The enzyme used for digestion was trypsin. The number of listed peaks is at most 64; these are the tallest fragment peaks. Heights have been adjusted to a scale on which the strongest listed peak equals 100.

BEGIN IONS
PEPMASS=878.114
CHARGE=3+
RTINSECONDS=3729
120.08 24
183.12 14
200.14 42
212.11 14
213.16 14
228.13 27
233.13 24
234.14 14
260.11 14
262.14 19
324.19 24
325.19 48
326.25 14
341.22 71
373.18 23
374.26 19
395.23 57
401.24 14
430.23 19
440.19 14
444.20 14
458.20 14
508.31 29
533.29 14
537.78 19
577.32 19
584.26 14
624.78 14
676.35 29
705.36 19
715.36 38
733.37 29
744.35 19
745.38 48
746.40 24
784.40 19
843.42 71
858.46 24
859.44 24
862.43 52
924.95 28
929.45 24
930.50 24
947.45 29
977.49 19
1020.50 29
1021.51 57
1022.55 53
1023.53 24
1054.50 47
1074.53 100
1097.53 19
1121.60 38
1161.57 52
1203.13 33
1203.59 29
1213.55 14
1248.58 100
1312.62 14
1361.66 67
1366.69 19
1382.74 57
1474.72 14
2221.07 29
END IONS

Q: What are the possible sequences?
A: QVLALC(cam)VYPNLLSSPDFPEDAKR [99%]

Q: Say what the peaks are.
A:
y9 1074.53
y11 1248.58
b3 341.22
y15^2+ 843.42
y12 1361.66
b4-NH3 395.23
y10 1161.57
y7 862.43
int(PNL) 325.19
y18^2+ 1054.50
a2 200.14
y6 715.36
y21^2+ 1203.13
y19 2221.07
b5-NH3 508.31
y16^2+ 924.95
b2 228.13
imm. F 120.08
b3-NH3 324.19
b8-NH3 930.50
y3 374.26
y8 977.49
y9^2+ 537.78
int(LLSS) 401.24
y11^2+ 624.78
y13 1474.72
int(VL) 213.16

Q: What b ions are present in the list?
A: b2 and b3.

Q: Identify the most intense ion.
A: It is y9 at m/z 1074.53: the last 9 residues (PDFPEDAKR), charge 1+.

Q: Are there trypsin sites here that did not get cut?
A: 1 altogether: after K22.

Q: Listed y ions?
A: y3, y6, y7, y8, y9, y10, y11, y12, y13, y15, y16, y18, y19 and y21.